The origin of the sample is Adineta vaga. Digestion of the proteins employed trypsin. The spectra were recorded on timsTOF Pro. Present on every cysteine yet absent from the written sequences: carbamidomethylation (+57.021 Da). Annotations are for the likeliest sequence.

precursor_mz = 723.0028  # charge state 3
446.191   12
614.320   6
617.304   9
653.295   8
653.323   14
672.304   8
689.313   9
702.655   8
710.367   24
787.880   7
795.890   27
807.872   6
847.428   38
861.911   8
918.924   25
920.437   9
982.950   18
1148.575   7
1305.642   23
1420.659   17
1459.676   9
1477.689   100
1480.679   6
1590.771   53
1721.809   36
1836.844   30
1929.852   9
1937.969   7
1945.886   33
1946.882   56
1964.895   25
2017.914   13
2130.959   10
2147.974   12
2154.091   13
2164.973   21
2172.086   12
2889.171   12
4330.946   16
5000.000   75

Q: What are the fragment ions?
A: 710.37 [y5], 847.43 [y6 +H], 1305.64 [y11], 653.32 [y11²⁺], 1420.66 [y12 +D], 1477.69 [y13 +G], 1590.77 [y14 +L], 795.89 [y14²⁺], 1721.81 [y15 +M], 1836.84 [y16 +D], 918.92 [y16²⁺], 1964.90 [y17 +Q], 982.95 [y17²⁺], 446.19 [b4], 1459.68 [y13-H2O], 1946.88 [y17-H2O], 672.30 [b6-H2O]

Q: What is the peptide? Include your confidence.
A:
1) TTQDMLGDASSNVHMQYLR, 99%

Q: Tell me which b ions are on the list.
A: b4.

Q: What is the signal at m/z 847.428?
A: m/z 847.428 is due to y6, that is, the last 6 residues (HMQYLR), charge 1+.

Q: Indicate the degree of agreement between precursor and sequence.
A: The calculated m/z is 723.0017, so the error is +1.5 ppm.